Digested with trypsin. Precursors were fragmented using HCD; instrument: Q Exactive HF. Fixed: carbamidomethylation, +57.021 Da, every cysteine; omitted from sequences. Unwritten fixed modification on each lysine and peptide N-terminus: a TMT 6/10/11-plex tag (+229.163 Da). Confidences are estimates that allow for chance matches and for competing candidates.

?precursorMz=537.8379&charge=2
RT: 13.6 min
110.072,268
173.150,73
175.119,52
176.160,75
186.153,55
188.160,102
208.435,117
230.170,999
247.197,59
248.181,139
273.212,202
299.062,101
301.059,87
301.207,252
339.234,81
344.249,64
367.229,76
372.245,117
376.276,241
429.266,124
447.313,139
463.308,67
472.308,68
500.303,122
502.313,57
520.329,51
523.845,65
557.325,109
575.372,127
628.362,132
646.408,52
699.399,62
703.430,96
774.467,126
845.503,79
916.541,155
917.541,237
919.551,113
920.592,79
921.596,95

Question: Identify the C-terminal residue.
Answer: K, lysine.

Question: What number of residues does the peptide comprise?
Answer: Number of residues: 8.

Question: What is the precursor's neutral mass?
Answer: A neutral mass of 1073.661 Da follows from (m/z − 1.00728) × 2.

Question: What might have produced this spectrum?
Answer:
  AAGAGAAK (confident)

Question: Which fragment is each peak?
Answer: y1 +K at 376.28, y2 +A at 447.31, y4 +GA at 575.37, y5 +A at 646.41, y6 +G at 703.43, y7 +A at 774.47, b1 +A at 301.21, b2 +A at 372.25, b3 +G at 429.27, b4 +A at 500.30, b5 +G at 557.33, b6 +A at 628.36, b7 +A at 699.40, a1 at 273.21, a2 at 344.25, a4 at 472.31, tag ion at 230.17